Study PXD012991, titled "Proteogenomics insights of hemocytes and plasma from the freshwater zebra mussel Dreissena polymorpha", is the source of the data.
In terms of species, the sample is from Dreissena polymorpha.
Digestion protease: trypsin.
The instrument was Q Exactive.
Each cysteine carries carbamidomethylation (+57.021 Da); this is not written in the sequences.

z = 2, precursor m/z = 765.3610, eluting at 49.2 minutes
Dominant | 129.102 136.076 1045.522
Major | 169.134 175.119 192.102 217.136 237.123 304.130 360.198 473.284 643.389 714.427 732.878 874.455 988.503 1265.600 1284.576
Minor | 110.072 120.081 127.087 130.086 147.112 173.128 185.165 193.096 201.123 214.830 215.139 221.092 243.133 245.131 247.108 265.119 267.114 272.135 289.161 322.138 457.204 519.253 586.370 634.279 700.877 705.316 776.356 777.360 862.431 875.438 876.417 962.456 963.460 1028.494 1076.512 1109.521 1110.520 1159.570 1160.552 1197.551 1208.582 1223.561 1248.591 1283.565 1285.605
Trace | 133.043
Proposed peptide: YTGYGNCAGLLANR
How sure: confident, 99%
Molecular formula: C65H100N20O21S | Mass error: -1.2 ppm | Matched intensity: 55% | Backbone bonds with an ion: 12 of 13 | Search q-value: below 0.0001 | From protein: Synembryn-A (DPMN_000684, A0A9D4MJH0) | Location: 438-451 | Residues whose order the peaks leave open: Y1-T2
Ion assignments: 133.043 [immonium C(cam)] | 136.076 [immonium Y] | 175.119 [y1] | 193.096 [GY-CO internal] | 221.092 [GY internal] | 237.123 [a2] | 247.108 [b2-H2O] | 265.119 [b2] | 272.135 [y2-NH3] | 289.161 [y2] | 304.130 [b3-H2O] | 322.138 [b3] | 360.198 [y3] | 473.284 [y4] | 586.370 [y5] | 643.389 [y6] | 714.427 [y7] | 874.455 [y8] | 988.503 [y9] | 1028.494 [y10-NH3] | 1045.522 [y10] | 1208.582 [y11] | 1223.561 [b12-H2O] | 1248.591 [y12-NH3] | 1265.600 [y12]
Further peaks fit a co-eluting peptide: IMSSFSVAADQSER (2+, m/z 764.36): 245.131 [b2] | 519.253 [y4] | 634.279 [y5] | 705.316 [y6] | 776.356 [y7] | 962.456 [y9] | 1109.521 [y10]